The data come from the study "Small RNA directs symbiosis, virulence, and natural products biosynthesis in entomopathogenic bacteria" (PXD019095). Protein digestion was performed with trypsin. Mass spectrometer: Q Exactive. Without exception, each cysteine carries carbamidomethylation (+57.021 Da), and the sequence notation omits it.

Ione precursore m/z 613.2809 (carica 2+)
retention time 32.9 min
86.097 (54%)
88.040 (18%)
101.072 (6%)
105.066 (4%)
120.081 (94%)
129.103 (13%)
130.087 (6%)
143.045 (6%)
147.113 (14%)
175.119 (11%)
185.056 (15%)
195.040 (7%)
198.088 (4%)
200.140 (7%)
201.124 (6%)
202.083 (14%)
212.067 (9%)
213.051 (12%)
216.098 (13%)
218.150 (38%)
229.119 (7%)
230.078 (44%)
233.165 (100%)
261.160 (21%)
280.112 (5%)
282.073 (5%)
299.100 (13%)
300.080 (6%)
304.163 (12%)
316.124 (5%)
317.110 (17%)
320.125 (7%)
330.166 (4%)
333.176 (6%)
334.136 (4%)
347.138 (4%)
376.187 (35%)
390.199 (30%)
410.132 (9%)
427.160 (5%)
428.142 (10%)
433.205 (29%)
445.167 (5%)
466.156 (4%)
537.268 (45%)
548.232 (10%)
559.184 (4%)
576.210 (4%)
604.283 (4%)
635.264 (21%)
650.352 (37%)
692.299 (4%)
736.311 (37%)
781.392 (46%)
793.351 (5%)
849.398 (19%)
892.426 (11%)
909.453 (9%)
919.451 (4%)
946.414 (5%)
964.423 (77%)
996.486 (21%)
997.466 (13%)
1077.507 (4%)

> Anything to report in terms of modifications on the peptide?
Negative.

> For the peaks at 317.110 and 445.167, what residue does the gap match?
A gap of 128.057 fits glutamine (Q), residue mass 128.059.

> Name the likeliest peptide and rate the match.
{"DNSQMLFGDAK": 0.99}

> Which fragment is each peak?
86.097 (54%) [Imm-L/I]
88.040 (18%) [a1]
101.072 (6%) [Imm-Q]
105.066 (4%) [unassigned]
120.081 (94%) [Imm-F]
129.103 (13%) [y1-H2O]
130.087 (6%) [y1-NH3]
143.045 (6%) [unassigned]
147.113 (14%) [y1]
175.119 (11%) [unassigned]
185.056 (15%) [unassigned]
195.040 (7%) [unassigned]
198.088 (4%) [int SQ-H2O]
200.140 (7%) [y2-H2O]
201.124 (6%) [y2-NH3]
202.083 (14%) [a2]
212.067 (9%) [b2-H2O]
213.051 (12%) [b2-NH3]
216.098 (13%) [int SQ]
218.150 (38%) [y2]
229.119 (7%) [unassigned]
230.078 (44%) [b2]
233.165 (100%) [int LF-CO]
261.160 (21%) [int LF]
280.112 (5%) [unassigned]
282.073 (5%) [unassigned]
299.100 (13%) [b3-H2O]
300.080 (6%) [b3-NH3]
304.163 (12%) [unassigned]
316.124 (5%) [unassigned]
317.110 (17%) [b3]
320.125 (7%) [int FGD]
330.166 (4%) [unassigned]
333.176 (6%) [y3]
334.136 (4%) [unassigned]
347.138 (4%) [int SQM]
376.187 (35%) [unassigned]
390.199 (30%) [y4]
410.132 (9%) [unassigned]
427.160 (5%) [b4-H2O]
428.142 (10%) [b4-NH3]
433.205 (29%) [int LFGD]
445.167 (5%) [b4]
466.156 (4%) [unassigned]
537.268 (45%) [y5]
548.232 (10%) [unassigned]
559.184 (4%) [b5-NH3]
576.210 (4%) [b5]
604.283 (4%) [unassigned]
635.264 (21%) [unassigned]
650.352 (37%) [y6]
692.299 (4%) [unassigned]
736.311 (37%) [unassigned]
781.392 (46%) [y7]
793.351 (5%) [unassigned]
849.398 (19%) [unassigned]
892.426 (11%) [y8-NH3]
909.453 (9%) [y8]
919.451 (4%) [unassigned]
946.414 (5%) [unassigned]
964.423 (77%) [unassigned]
996.486 (21%) [y9]
997.466 (13%) [unassigned]
1077.507 (4%) [unassigned]

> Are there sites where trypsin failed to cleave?
None were missed.

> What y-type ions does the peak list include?
y1, y2, y3, y4, y5, y6, y7, y8 and y9.